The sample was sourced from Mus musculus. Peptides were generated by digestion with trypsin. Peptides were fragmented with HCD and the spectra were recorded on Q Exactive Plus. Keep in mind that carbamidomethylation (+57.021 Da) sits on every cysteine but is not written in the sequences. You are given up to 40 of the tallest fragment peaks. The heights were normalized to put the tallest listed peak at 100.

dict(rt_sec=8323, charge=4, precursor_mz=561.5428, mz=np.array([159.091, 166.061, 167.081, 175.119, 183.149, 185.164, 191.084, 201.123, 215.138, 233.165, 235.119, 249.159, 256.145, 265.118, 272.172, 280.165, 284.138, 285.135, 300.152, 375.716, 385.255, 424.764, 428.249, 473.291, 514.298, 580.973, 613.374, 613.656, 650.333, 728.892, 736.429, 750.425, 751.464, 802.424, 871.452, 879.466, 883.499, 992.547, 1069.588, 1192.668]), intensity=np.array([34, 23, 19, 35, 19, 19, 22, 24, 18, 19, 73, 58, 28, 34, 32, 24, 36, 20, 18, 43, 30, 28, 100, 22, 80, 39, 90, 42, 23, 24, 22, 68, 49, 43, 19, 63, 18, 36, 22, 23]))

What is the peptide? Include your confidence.
IYEPHFTYSLLEHVELPR
ID confidence: confident

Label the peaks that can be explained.
- y1, 175.119
- int. SL, 201.123
- int. PH, 235.119
- a2, 249.159
- int. TY, 265.118
- y2, 272.172
- int. HF, 285.135
- y6(2+), 375.716
- y3, 385.255
- y4, 514.298
- y14(3+), 580.973
- y12(2+), 728.892
- y6, 750.425
- y13(2+), 802.424
- y7, 879.466
- y8, 992.547
- y10, 1192.668

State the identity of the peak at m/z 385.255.
Peak m/z 385.255 -> y3: the last 3 residues (LPR), charge 1+.

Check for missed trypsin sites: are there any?
No missed cleavages.